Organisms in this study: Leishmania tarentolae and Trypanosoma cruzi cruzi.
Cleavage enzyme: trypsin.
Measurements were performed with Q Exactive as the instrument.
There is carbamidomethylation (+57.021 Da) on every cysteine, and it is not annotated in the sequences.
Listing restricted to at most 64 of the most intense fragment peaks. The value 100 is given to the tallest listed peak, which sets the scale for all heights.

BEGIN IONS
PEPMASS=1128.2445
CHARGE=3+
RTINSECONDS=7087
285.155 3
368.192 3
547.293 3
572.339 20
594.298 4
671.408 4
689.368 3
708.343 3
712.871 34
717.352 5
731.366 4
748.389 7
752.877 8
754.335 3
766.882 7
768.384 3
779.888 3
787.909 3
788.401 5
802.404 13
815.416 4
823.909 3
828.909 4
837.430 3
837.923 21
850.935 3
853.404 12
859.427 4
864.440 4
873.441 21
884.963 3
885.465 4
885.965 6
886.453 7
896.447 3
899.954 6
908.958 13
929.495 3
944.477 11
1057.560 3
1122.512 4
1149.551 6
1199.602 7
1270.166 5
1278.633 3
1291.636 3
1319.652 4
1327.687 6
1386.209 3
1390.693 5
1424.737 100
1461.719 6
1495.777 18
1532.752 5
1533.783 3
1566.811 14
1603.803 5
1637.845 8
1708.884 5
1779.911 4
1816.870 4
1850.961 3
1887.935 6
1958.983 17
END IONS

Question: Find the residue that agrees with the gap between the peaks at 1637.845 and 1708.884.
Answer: The separation is 71.039, consistent with alanine (A) at residue mass 71.037.

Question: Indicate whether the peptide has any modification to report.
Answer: Modifications to report: none.

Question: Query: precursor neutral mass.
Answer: A neutral mass of 3381.712 Da follows from (m/z − 1.00728) × 3.

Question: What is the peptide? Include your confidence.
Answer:
* GLGGGGGGVTMPAHAVAAAAAAAAAPGAAAQEEVPKAEK (very high)

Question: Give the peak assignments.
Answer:
| m/z | ion |
|---|---|
| 572.339 | y5+ |
| 671.408 | y6+ |
| 929.495 | y8+ |
| 1057.560 | y9+ |
| 1327.687 | y13+ |
| 1424.737 | y14+ |
| 712.871 | y14++ |
| 1495.777 | y15+ |
| 748.389 | y15++ |
| 1566.811 | y16+ |
| 1637.845 | y17+ |
| 1708.884 | y18+ |
| 1779.911 | y19+ |
| 1850.961 | y20+ |
| 1270.166 | y28++ |
| 1386.209 | y30++ |
| 285.155 | b4+ |
| 1149.551 | b14+ |
| 1319.652 | b16+ |
| 1390.693 | b17+ |
| 1461.719 | b18+ |
| 731.366 | b18++ |
| 1532.752 | b19+ |
| 766.882 | b19++ |
| 1603.803 | b20+ |
| 802.404 | b20++ |
| 837.923 | b21++ |
| 873.441 | b22++ |
| 908.958 | b23++ |
| 1887.935 | b24+ |
| 944.477 | b24++ |
| 1958.983 | b25+ |
| 594.298 | b9-H2O+ |
| 828.909 | b21-H2O++ |
| 864.440 | b22-H2O++ |
| 899.954 | b23-H2O++ |
| 368.192 | internal PGAAA |

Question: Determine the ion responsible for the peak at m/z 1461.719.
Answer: The m/z 1461.719 peak is b18+, meaning the first 18 residues (GLGGGGGGVTMPAHAVAA), charge 1+.

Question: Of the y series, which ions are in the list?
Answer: y5, y6, y8, y9, y13, y14, y15, y16, y17, y18, y19, y20, y28 and y30.

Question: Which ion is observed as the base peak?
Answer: That's y14+ at m/z 1424.737, in other words the last 14 residues (PGAAAQEEVPKAEK), charge 1+.